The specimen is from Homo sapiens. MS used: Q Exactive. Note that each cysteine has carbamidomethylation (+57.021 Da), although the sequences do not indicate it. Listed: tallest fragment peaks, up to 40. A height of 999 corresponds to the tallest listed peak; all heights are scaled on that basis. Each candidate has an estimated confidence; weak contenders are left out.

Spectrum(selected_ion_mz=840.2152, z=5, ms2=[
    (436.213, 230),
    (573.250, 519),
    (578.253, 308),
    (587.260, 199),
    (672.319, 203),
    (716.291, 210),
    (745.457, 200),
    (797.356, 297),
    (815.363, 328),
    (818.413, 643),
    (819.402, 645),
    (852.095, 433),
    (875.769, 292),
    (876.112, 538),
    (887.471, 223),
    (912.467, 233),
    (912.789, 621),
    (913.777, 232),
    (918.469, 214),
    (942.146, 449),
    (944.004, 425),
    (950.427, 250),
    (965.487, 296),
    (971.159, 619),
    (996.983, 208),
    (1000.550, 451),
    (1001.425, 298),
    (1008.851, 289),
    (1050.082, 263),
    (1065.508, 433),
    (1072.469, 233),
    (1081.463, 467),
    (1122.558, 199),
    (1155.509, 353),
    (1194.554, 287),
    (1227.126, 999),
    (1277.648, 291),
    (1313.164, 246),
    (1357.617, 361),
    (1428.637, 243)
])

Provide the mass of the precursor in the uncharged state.
4196.040 Da, from (m/z − 1.00728) × 5.

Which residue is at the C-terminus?
Arginine, R.

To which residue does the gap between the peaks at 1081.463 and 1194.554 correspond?
Observed 113.091, residue mass 113.084, matched to leucine or isoleucine (L/I).

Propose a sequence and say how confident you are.
ELACAGNVADATLSAQATPLLHALTAAHAYIMMFVHTCR [almost certain, 99%]

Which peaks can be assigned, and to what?
ion	m/z
y4	573.250
y5	672.319
y6	819.402
y7	950.427
y8	1081.463
y9	1194.554
y10	1357.617
y11	1428.637
y17^2	996.983
y18^2	1065.508
y21^2	1227.126
y21^3	818.413
y22^2	1277.648
y22^3	852.095
y23^2	1313.164
y23^3	875.769
y24^3	918.469
y25^3	942.146
y26^3	971.159
y27^3	1008.851
b7	716.291
b8	815.363
b10	1001.425
b11	1072.469
b8-H2O	797.356
b12-H2O	1155.509
y23^3+i	876.112

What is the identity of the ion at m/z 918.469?
The identity of the m/z 918.469 peak is y24^3: the last 24 residues (QATPLLHALTAAHAYIMMFVHTCR), charge 3+.

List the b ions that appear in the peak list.
b7, b8, b10 and b11.

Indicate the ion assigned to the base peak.
The annotation at m/z 1227.126 is y21^2, which stands for the last 21 residues (PLLHALTAAHAYIMMFVHTCR), charge 2+.

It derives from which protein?
E3 ubiquitin-protein ligase HUWE1 (HUWE1, Q7Z6Z7), residues 873 to 911.